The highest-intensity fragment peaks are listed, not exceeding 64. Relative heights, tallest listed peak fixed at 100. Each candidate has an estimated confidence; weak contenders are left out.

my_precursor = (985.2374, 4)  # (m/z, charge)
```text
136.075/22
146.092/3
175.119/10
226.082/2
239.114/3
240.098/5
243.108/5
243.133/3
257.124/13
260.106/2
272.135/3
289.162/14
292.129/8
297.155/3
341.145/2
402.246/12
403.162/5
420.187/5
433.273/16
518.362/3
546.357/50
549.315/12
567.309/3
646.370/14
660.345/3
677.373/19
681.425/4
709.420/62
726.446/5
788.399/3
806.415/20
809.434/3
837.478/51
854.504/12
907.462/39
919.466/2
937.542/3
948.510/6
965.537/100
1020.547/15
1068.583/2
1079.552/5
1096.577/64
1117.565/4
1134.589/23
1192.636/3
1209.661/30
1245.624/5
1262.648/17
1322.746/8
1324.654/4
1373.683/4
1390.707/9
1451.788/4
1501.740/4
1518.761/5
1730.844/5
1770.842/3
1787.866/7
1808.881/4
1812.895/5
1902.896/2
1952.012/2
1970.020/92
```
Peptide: [TMTpro]-QIYQQMLLEGGVNQEDGPDQQQNLTEQFLNR
Match confidence: near certain
Calculated monoisotopic mass: 3936.9237 Da; Matched intensity: 81%; Bond coverage: 24 of 30; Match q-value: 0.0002; Protein match: WD repeat domain 47 (Wdr47, G3V9M3); Species: Rattus norvegicus; Measured neutral mass: 3936.920 Da; Residues the ladder does not order: G10-E15, P18-D19
Fragment matches:
* 965.537 = b5
* 1096.577 = b6
* 709.420 = b3
* 837.478 = b4
* 546.357 = b2
* 907.462 = y7
* 1209.661 = b7
* 1134.589 = y9
* 136.075 = immonium Y
* 806.415 = y6
* 677.373 = y5
* 1262.648 = y10
* 433.273 = b1
* 1020.547 = y8
* 289.162 = y2
* 257.124 = int. QQ
* 549.315 = y4
* 402.246 = y3
* 175.119 = y1
* 1390.707 = y11
* 292.129 = int. YQ
* 1322.746 = b8
* 1787.866 = y15
* 948.510 = b5-NH3
* 243.108 = int. NQ
* 1245.624 = y10-NH3
* 1518.761 = y12
* 1730.844 = y14
* 1079.552 = b6-NH3
* 420.187 = int. YQQ
* 1451.788 = b9
* 681.425 = a3
* 1373.683 = y11-NH3
* 1117.565 = y9-NH3
* 1501.740 = y12-NH3
* 788.399 = y6-H2O
* 243.133 = int. LE
* 1770.842 = y15-NH3
* 272.135 = y2-NH3
* 1192.636 = b7-NH3
* 937.542 = a5
* 660.345 = y5-NH3
* 518.362 = a2
* 341.145 = int. PDQ
* 1902.896 = y16
* 1068.583 = a6
* 260.106 = int. QM

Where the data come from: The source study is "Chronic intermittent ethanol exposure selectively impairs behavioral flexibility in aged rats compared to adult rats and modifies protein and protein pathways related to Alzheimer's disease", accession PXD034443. The sample originates from Rattus norvegicus. Recorded for this sample: material: hippocampus; time: aged (70 weeks old at start); tmt mix: ethanol gavage and water gavage rats; fraction: 21. The protease used was trypsin. Spectrometer: Q Exactive HF.